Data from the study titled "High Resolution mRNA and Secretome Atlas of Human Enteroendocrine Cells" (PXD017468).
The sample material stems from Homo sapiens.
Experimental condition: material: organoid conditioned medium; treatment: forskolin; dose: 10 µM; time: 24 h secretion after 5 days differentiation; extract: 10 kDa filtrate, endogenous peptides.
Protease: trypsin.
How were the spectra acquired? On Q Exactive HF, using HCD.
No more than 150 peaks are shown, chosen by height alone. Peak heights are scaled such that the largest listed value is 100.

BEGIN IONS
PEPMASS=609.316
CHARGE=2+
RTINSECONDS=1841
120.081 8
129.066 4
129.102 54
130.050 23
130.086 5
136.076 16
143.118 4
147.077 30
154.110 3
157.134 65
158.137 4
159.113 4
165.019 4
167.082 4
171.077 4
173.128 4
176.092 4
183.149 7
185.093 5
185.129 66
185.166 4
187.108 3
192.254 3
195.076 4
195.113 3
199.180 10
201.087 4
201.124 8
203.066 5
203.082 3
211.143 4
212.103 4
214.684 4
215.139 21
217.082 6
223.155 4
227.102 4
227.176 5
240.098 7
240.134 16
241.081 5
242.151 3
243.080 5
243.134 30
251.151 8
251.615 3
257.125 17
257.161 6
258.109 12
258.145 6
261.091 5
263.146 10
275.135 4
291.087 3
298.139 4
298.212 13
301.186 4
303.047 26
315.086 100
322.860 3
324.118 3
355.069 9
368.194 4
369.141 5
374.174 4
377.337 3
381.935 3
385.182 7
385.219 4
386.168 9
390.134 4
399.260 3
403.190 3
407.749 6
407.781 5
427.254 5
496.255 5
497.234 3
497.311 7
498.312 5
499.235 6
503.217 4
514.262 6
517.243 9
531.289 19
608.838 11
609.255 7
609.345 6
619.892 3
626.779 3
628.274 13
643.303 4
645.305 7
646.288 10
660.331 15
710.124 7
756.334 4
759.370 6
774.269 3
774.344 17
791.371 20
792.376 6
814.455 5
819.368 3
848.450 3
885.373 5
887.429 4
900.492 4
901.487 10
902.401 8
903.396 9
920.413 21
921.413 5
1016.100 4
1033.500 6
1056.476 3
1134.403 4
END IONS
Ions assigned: y1-H2O+ = 129.066, y1-NH3+ = 130.050, y1+ = 147.077, a2+ = 157.134, a2+ 13C = 158.137, b2+ = 185.129, y2-H2O+ = 257.125, y2-NH3+ = 258.109, y2+ = 275.135, b3+ = 298.212, internal IEM = 374.174, y3-H2O+ = 385.182, internal KQQ = 385.219, y3-NH3+ = 386.168, internal EME = 390.134, a4+ = 399.260, y3+ = 403.190, b4+ = 427.254, internal IEME = 503.217, y4-NH3+ = 514.262, internal MEKQ = 517.243, y4+ = 531.289, y5-NH3+ = 643.303, y5+ = 660.331, y6-NH3+ = 774.344, y6+ = 791.371, y6+ 13C = 792.376, y7-H2O+ = 902.401, y7-NH3+ = 903.396, y7+ = 920.413, y7+ 13C = 921.413, y8+ = 1033.500
Proposed peptide: ALIEMEKQQQ (99%)
Modified residues: none; Cleavages seen: 8 of 9; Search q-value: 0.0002; Protein match: Non-POU domain-containing octamer-binding protein (NONO, Q15233); Organism: Homo sapiens; Precursor neutral mass: 1216.617 Da; Residues whose order the peaks leave open: A1-L2